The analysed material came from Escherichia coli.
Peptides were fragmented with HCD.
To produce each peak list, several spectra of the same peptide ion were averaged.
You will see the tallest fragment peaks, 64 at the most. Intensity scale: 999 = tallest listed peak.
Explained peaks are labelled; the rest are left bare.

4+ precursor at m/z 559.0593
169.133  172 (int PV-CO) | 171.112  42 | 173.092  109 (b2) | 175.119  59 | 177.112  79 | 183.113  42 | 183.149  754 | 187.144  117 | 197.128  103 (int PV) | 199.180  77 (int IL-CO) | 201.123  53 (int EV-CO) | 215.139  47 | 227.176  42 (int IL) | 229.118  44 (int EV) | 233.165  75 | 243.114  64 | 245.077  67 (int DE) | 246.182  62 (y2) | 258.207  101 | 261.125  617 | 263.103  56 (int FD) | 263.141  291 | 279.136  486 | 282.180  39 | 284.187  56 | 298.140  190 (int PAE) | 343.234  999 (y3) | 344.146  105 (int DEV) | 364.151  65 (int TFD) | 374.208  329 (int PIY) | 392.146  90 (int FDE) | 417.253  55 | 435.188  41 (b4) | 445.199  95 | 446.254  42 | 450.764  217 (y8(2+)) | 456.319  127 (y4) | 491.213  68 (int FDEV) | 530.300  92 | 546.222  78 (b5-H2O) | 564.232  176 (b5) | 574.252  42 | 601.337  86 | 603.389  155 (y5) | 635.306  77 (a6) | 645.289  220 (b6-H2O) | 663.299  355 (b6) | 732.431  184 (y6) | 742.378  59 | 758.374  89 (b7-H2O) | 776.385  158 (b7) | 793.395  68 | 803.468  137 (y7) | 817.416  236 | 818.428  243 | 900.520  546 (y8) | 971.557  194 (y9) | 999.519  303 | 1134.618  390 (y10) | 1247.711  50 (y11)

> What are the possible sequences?
ATFDEVILPIYAPAEFIPVK
Estimated probability: 99%

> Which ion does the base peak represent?
For m/z 343.234, the assignment is y3: the last 3 residues (PVK), charge 1+.